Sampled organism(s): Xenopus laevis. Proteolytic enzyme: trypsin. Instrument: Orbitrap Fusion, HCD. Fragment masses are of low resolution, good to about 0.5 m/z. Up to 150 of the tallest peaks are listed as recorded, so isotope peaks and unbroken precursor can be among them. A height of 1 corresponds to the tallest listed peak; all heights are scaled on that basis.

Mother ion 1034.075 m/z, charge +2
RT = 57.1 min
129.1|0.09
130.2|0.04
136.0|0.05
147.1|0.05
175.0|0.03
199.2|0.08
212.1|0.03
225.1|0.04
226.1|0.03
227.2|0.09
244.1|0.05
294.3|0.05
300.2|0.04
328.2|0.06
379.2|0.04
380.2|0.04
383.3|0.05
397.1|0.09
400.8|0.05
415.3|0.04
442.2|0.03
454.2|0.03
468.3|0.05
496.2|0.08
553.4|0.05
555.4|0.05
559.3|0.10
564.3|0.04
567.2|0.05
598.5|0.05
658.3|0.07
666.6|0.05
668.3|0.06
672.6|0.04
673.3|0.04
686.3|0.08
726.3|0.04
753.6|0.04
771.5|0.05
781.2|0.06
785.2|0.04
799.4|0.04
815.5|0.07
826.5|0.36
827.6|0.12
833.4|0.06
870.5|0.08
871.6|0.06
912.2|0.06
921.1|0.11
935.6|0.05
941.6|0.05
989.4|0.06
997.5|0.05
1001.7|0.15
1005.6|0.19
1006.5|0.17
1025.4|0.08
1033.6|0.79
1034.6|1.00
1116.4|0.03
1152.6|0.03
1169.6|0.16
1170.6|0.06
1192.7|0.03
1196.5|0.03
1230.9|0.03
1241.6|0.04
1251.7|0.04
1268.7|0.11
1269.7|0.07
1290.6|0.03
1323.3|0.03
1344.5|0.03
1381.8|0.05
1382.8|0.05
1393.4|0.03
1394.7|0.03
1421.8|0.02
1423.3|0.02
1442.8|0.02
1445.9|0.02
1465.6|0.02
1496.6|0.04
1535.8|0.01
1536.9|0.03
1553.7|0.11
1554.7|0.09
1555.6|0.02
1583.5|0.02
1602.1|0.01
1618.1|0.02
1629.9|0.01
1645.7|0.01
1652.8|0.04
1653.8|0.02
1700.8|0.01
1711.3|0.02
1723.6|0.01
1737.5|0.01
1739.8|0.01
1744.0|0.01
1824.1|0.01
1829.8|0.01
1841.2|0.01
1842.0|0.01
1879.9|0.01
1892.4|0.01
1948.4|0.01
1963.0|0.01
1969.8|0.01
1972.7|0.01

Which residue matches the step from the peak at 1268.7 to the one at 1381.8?
They sit 113.1 apart, and that matches leucine or isoleucine (L/I) (residue mass 113.1).

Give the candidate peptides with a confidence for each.
LITSVGDIVNNDPAVGNKLK (almost certain, 99%)

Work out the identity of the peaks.
y1-H2O at 129.1, y1 at 147.1, a2 at 199.2, b2 at 227.2, a3 at 300.2, b3 at 328.2, b4-H2O at 397.1, b4 at 415.3, b5-H2O at 496.2, b6-H2O at 553.4, y5 at 559.3, b7-H2O at 668.3, b7 at 686.3, a8 at 771.5, b8 at 799.4, y8 at 826.5, y8 isotope at 827.6, a9 or y17 2+ at 870.5, y18 2+ at 921.1, y9 at 941.6, y11 at 1169.6, y11 isotope at 1170.6, b12 at 1241.6, y12-NH3 at 1251.7, y12 at 1268.7, y12 isotope at 1269.7, y13 at 1381.8, y13 isotope at 1382.8, y14 at 1496.6, y15-H2O at 1535.8, y15 at 1553.7, y15 isotope at 1554.7, y16 at 1652.8, y16 isotope at 1653.8, y17 at 1739.8

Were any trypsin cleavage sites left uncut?
Missed cleavages: 1; C-terminal to K18.

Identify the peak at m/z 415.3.
m/z 415.3 is b4: the first 4 residues (LITS), charge 1+.